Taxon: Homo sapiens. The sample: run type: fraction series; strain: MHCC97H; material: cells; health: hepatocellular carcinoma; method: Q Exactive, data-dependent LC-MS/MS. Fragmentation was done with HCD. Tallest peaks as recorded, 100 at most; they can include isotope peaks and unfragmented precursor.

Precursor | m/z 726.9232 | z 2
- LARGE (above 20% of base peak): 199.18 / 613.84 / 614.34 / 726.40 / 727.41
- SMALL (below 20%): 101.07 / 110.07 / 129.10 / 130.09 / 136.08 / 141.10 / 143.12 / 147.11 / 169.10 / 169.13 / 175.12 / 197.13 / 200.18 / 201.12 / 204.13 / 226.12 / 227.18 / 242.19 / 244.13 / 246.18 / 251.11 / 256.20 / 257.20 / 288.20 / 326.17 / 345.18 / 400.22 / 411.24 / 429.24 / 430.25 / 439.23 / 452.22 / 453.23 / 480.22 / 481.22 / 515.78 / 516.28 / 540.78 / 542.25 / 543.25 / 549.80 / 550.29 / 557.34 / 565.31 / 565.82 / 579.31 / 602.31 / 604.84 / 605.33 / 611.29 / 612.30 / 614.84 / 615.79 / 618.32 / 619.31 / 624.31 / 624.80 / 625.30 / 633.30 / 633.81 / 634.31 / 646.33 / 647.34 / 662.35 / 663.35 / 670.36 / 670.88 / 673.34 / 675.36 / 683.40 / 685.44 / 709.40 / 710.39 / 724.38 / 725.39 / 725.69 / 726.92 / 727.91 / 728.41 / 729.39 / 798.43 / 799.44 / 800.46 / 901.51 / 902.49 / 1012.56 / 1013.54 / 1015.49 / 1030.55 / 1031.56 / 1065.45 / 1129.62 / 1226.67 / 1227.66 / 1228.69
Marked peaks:
- 147.11: y1 +K
- 204.13: y2 +G
- 429.24: y4 +PQ
- 557.34: y5 +K
- 685.44: y6 +K
- 800.46: y7 +D
- 901.51: y8 +T
- 1030.55: y9 +E
- 515.78: y9++
- 1129.62: y10 +V
- 565.31: y10++
- 1226.67: y11 +P
- 613.84: y11++
- 227.18: b2 +IL
- 129.10: y1-H2O
- 130.09: y1-NH3
- 411.24: y4-H2O
- 604.84: y11-H2O++
- 199.18: a2
- 726.92: prec++
- 169.13: int. PV-CO
- 197.13: int. PV
- 226.12: int. PQ
- 244.13: int. DK
- 257.20: int. KK
- 326.17: int. PVE
- 345.18: int. TDK
- 542.25: int. PVETD
- 101.07: Imm-Q
- 200.18: a2 iso1
- 430.25: y4 iso1
- 516.28: y9++ iso1
- 543.25: int. PVETD iso1
- 565.82: y10++ iso1
- 605.33: y11-H2O++ iso1
- 614.34: y11++ iso1
- 614.84: y11++ iso2
Likeliest peptide: ILPVETDKKPQGK (prob. 99%)
Modifications: none
Molecular formula: C65H113N17O20
Source protein: Chromodomain-helicase-DNA-binding protein 2 (CHD2, O14647)
Protein positions: 1296-1308
Protein's organism: Homo sapiens